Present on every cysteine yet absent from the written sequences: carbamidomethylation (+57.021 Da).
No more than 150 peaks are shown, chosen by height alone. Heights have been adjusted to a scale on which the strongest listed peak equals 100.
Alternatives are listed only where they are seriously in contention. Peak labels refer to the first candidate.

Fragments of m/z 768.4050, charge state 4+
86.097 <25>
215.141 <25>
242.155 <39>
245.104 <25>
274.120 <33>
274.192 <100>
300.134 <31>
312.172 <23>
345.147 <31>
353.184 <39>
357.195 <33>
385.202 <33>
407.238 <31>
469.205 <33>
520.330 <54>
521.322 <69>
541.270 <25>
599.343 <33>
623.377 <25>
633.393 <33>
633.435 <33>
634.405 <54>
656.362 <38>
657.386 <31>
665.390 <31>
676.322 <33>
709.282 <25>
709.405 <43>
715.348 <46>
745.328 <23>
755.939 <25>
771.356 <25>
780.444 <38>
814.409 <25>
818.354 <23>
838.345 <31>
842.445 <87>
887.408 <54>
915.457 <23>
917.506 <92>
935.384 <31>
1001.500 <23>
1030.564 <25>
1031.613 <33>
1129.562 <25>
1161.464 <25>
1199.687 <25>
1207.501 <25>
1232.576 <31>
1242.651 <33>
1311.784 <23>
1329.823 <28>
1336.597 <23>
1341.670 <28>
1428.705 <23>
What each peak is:
y2 +HR: 312.172
y6: 709.405
y7 +A: 780.444
y8 +H: 917.506
y12^2: 665.390
b6: 745.328
b8 +AA: 887.408
y11-NH3: 1199.687
y12-H2O: 1311.784
y14-H2O^2: 755.939
GVIH internal: 407.238
Imm-L/I: 86.097
Peptide call: MNEEQIAAVCLAVLQALSVLHAQGVIHR (probable)
PTMs: only the fixed ones; Calculated monoisotopic mass: 3069.6216 Da; Intensity explained: 23%; Bonds covered: 7 of 27; Protein match: Serine/threonine-protein kinase PAK 4 (PAK4, O96013); Organism: Homo sapiens; Neutral mass: 3069.591 Da; Order not fixed by the main ion series: M1-I6, V9-A16, L17-L20, Q23-I26, H27-R28

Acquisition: The sample was taken from Homo sapiens. The proteins had been digested by trypsin. Acquisition was done on TripleTOF 5600.